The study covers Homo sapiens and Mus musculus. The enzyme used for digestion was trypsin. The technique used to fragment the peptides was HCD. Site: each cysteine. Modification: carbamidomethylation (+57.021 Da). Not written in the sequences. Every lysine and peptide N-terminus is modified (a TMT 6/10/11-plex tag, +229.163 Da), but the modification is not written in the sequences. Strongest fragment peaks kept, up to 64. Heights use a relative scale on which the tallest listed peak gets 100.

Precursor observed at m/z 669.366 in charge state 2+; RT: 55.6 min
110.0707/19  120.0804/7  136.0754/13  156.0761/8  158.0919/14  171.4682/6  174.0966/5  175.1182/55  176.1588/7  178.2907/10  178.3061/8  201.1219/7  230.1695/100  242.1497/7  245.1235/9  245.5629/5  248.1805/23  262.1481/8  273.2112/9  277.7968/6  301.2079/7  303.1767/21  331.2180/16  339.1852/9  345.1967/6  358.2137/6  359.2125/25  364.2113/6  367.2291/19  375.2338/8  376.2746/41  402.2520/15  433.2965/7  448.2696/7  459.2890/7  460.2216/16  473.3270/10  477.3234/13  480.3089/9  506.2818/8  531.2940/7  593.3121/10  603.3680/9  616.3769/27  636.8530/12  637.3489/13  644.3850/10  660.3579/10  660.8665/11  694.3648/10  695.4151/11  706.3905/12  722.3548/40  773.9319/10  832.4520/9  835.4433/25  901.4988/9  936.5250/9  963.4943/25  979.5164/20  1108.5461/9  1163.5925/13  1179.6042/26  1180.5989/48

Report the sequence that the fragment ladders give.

Given a precursor m/z of 669.366 and a charge of 2+, the neutral mass equals 1336.717 Da.

Here is the y series, read from the C-terminus and starting from water plus a proton (19.018):
y1 175.1182: +156.1004 = R
y2 262.1481: +87.0299 = S
y3 375.2338: +113.0857 = L/I
y5 616.3769: +241.1431 = possibly L/I + Q
y7 832.4520: +216.0751 = possibly D + T, or E + S
y8 979.5164: +147.0644 = F
Step from the final y ion to the whole peptide (MH+): 358.21 = E with the terminal +229.16

b ladder, read from the N-terminal end, beginning with a proton (1.007):
b1 359.2125: +358.2052 = E with the terminal +229.16
b2 506.2818: +147.0693 = F
b3 593.3121: +87.0303 = S
b4 722.3548: +129.0427 = E
b5 835.4433: +113.0885 = L/I
b6 963.4943: +128.0510 = Q
Gap from the last b ion to MH+ - H2O: 356.22 = residues not identified by this step

So the match is EFSEIQLSR, and its mass works out to 1336.719 Da. These steps cannot tell L from I.

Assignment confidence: 99%
Marked peaks: 175.1182 (y1), 262.1481 (y2), 375.2338 (y3), 616.3769 (y5), 832.4520 (y7), 979.5164 (y8), 359.2125 (b1), 506.2818 (b2), 593.3121 (b3), 722.3548 (b4), 835.4433 (b5), 963.4943 (b6), 158.0919 (y1-17), 245.1235 (y2-17), 358.2137 (y3-17), 364.2113 (y6-18^2), 331.2180 (a1), 660.3579 (precursor-18^2), 120.0804 (imm(F)), 230.1695 (intact tag)